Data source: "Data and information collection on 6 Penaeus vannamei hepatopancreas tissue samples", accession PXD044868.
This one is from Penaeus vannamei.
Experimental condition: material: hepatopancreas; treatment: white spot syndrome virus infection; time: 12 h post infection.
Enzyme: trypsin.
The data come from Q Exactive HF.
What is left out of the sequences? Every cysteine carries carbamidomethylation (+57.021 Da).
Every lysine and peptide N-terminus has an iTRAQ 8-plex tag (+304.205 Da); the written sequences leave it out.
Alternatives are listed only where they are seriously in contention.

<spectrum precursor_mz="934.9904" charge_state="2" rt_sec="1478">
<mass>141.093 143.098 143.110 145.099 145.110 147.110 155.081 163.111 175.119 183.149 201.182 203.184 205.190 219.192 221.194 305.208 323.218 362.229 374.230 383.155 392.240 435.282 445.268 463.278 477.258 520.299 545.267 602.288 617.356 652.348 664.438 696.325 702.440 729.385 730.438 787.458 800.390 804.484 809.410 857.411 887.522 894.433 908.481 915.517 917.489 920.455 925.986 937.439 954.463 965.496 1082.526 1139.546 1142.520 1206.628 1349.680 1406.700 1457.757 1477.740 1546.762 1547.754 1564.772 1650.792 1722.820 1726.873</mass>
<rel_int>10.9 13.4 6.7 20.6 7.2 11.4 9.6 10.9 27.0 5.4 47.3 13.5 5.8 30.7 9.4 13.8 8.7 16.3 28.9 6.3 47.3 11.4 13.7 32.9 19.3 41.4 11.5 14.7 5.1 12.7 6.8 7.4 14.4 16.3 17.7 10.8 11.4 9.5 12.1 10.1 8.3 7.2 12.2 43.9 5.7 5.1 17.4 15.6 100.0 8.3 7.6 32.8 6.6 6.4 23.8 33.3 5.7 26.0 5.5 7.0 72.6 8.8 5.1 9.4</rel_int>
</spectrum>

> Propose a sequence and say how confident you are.
SAGPIGQPGPTGPSGER
Reliability: 99%

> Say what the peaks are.
175.119 is y1; 545.267 is y5; 602.288 is y6; 800.390 is y8; 857.411 is y9; 954.463 is y10; 1082.526 is y11; 1139.546 is y12; 1349.680 is y14; 1406.700 is y15; 1477.740 is y16; 392.240 is b1; 463.278 is b2; 520.299 is b3; 617.356 is b4; 730.438 is b5; 787.458 is b6; 915.517 is b7; 937.439 is y10-NH3; 445.268 is b2-H2O; 435.282 is a2; 702.440 is a5; 887.522 is a7; 925.986 is parent-H2O 2+; 155.081 is int GP

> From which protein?
Fibril-forming collagen alpha chain-like (C7M84_006818, A0A423TE44), residues 839 to 855 (other genes whose proteins hold it: 1).

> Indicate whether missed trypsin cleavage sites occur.
No missed cleavages.

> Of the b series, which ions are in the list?
b1, b2, b3, b4, b5, b6 and b7.

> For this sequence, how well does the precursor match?
Theoretical m/z = 934.9920, thus error = -1.7 ppm.